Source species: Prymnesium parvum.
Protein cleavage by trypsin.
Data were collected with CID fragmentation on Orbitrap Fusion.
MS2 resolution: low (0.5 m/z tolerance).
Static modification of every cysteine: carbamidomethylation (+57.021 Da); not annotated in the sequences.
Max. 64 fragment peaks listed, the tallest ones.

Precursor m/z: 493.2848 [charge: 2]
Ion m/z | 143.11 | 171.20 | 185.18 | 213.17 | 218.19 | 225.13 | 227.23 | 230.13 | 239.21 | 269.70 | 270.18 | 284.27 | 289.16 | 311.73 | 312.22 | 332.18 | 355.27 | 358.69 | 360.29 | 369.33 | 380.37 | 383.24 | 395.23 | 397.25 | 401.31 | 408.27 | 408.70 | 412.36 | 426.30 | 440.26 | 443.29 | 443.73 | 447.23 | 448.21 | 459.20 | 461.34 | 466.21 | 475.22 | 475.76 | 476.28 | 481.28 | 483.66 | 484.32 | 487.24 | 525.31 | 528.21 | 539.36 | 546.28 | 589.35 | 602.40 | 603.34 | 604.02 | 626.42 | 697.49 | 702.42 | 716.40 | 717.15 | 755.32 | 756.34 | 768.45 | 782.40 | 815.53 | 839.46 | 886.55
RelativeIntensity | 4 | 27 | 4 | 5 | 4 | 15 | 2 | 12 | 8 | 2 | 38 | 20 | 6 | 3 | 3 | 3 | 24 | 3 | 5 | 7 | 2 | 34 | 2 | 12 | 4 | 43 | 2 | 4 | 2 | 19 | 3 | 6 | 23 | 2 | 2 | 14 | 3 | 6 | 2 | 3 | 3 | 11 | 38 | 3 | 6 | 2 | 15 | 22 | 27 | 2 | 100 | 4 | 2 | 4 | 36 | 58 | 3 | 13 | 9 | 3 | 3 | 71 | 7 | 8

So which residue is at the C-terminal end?
Residue: lysine (K).

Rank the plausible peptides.
AVVVGLDGAGK
Confidence in the match: 98%

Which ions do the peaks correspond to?
332.18: y4, 447.23: y5, 716.40: y8, 358.69: y8^2+, 815.53: y9, 171.20: b2, 270.18: b3, 369.33: b4, 426.30: b5, 539.36: b6, 782.40: b9, 839.46: b10, 143.11: a2, 626.42: a7, 408.27: y9^2+ or b5-H2O, 484.32: precursor-H2O^2+, 448.21: y5 iso1

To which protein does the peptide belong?
ADP-ribosylation factor-like protein 6 (AB1Y20_002809, A0AB34J907), residues 18 to 28.